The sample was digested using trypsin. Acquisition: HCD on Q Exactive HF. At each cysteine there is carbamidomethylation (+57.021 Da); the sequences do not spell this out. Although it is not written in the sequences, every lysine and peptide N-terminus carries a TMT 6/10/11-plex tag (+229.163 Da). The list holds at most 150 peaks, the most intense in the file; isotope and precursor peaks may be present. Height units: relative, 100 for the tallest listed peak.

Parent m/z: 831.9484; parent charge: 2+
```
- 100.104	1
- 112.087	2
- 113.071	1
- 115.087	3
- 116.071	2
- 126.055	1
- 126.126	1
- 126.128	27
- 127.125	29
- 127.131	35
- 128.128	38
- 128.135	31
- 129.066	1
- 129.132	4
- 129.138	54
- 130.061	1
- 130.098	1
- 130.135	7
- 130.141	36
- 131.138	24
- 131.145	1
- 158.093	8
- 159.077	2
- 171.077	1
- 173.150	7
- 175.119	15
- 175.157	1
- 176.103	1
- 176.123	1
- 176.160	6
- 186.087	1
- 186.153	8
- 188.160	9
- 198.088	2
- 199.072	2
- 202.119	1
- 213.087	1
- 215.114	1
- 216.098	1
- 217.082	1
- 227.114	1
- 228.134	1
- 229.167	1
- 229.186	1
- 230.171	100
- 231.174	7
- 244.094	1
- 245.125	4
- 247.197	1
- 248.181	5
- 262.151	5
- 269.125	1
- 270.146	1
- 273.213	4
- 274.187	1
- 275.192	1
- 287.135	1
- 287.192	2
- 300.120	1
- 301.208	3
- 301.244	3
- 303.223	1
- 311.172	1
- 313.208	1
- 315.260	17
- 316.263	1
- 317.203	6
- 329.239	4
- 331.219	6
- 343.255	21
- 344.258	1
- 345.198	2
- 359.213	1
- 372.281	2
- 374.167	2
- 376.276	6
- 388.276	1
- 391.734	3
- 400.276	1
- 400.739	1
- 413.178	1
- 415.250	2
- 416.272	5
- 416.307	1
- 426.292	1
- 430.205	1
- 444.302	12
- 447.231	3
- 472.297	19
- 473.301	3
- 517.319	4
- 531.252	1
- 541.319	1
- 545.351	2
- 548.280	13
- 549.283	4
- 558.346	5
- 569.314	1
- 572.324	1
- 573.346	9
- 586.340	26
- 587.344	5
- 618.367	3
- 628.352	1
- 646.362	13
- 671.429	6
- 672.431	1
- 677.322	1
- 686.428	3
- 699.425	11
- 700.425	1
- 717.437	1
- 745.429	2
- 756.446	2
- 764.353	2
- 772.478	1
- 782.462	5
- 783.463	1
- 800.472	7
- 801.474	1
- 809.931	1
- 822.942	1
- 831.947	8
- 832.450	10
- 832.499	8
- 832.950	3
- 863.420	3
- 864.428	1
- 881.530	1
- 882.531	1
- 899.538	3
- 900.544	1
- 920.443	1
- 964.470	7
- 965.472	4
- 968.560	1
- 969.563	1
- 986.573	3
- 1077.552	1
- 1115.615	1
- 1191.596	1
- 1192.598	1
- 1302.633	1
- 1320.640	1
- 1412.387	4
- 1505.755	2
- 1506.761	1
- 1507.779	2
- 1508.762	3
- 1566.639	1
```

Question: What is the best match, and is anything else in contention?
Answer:
- LENITVSETGQSR | high

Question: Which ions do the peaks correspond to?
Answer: 175.119 [y1], 262.151 [y2], 447.231 [y4], 548.280 [y5], 677.322 [y6], 764.353 [y7], 863.420 [y8], 964.470 [y9], 1077.552 [y10], 1191.596 [y11], 1320.640 [y12], 343.255 [b1], 472.297 [b2], 586.340 [b3], 699.425 [b4], 800.472 [b5], 899.538 [b6], 986.573 [b7], 1115.615 [b8], 158.093 [y1-NH3], 245.125 [y2-NH3], 430.205 [y4-NH3], 531.252 [y5-NH3], 374.167 [y7-NH3 2+], 1302.633 [y12-H2O], 569.314 [b3-NH3], 782.462 [b5-H2O], 881.530 [b6-H2O], 968.560 [b7-H2O], 315.260 [a1], 444.302 [a2], 558.346 [a3], 671.429 [a4], 772.478 [a5], 822.942 [precursor-H2O 2+], 831.947 [precursor 2+], 159.077 [int. TG], 186.087 [int. GQ], 198.088 [int. QS-H2O], 199.072 [int. SE-H2O], 216.098 [int. QS], 217.082 [int. SE], 228.134 [int. NI], 244.094 [int. EN], 269.125 [int. TGQ-H2O], 287.135 [int. TGQ], 112.087 [imm R-NH3], 230.171 [tag ion], 126.126 [reporter], 126.128 [reporter], 127.125 [reporter], 127.131 [reporter], 128.128 [reporter], 128.135 [reporter], 129.132 [reporter], 129.138 [reporter], 130.135 [reporter], 130.141 [reporter], 131.138 [reporter], 131.145 [reporter], 176.123 [y1 iso1], 231.174 [tag ion iso1], 316.263 [a1 iso1], 344.258 [b1 iso1], 473.301 [b2 iso1], 549.283 [y5 iso1], 587.344 [b3 iso1], 672.431 [a4 iso1], 700.425 [b4 iso1], 783.463 [b5-H2O iso1], 801.474 [b5 iso1], 832.450 [precursor 2+ iso1], 832.950 [precursor 2+ iso2], 864.428 [y8 iso1], 882.531 [b6-H2O iso1], 900.544 [b6 iso1], 965.472 [y9 iso1], 969.563 [b7-H2O iso1], 1192.598 [y11 iso1]

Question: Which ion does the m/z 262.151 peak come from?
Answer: m/z 262.151, ion y2, the last 2 residues (SR), charge 1+.

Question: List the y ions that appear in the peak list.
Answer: y1, y2, y4, y5, y6, y7, y8, y9, y10, y11 and y12.

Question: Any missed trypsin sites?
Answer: Count: 0.